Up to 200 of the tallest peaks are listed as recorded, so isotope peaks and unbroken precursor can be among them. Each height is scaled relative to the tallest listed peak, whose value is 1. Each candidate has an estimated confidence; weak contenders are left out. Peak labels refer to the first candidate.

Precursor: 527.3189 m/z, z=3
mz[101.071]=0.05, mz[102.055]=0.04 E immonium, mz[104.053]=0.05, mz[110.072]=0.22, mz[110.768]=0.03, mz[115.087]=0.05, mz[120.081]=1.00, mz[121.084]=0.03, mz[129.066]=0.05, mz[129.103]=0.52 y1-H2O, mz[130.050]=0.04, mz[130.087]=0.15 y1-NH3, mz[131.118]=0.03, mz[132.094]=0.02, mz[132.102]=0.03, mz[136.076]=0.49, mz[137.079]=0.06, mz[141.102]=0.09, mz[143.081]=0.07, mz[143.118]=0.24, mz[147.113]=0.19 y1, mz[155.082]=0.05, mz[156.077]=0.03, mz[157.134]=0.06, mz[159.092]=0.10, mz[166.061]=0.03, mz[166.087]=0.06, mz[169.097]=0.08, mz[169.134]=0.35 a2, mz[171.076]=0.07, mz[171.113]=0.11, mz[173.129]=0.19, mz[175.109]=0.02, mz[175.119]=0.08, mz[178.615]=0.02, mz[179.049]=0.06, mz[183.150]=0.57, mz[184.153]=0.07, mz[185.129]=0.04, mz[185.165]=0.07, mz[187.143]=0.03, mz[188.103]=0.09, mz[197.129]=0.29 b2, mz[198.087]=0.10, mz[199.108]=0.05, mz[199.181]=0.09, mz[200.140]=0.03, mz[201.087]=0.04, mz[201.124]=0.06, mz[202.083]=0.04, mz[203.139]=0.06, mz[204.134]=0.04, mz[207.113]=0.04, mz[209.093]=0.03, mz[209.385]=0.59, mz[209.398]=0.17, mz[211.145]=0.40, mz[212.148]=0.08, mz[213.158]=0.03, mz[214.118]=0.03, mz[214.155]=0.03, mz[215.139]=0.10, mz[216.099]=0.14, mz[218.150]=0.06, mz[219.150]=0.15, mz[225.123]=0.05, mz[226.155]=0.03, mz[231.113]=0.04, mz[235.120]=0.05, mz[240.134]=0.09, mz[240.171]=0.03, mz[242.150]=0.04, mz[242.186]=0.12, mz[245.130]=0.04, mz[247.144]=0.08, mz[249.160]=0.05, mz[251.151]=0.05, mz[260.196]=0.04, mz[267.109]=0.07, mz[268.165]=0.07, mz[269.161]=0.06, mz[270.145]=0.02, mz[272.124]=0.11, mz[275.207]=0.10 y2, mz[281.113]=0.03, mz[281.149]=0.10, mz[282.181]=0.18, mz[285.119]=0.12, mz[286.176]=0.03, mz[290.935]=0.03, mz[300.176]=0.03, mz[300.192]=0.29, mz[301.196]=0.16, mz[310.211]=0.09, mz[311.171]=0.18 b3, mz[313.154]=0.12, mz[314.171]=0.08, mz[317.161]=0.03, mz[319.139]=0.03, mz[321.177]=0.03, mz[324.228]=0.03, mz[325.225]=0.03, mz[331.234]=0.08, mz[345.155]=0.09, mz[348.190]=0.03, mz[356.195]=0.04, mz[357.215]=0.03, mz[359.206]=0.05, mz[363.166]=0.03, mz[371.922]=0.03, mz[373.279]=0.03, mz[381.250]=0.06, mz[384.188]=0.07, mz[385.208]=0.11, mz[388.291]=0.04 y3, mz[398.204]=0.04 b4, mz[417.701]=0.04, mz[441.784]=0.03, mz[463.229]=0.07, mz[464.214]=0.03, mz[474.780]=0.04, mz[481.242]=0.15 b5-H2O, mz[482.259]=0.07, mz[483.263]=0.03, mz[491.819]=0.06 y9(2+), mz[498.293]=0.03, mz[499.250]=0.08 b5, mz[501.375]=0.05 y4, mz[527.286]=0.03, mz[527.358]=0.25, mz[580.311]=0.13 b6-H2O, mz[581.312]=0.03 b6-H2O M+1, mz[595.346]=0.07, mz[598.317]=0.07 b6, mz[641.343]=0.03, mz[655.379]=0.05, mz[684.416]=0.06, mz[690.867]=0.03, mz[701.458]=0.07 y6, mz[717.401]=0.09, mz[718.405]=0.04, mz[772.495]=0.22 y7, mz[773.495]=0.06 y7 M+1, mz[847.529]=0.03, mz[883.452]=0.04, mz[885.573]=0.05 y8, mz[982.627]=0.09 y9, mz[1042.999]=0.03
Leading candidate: PVNSTVPIAAEILKK (firm, 99%)
Modifications: none | Calculated monoisotopic mass: 1578.9345 Da | Precursor error: +0.2 ppm | Intensity explained: 21% | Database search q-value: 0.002 | Measured neutral mass: 1578.935 Da | Order not fixed by the main ion series: P1-V2, A10-E11

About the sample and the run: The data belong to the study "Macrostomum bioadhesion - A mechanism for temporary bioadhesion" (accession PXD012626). This one is from Macrostomum lignano. The peptides result from digestion with trypsin. The measurements used Q Exactive as the mass spectrometer and HCD for fragmentation.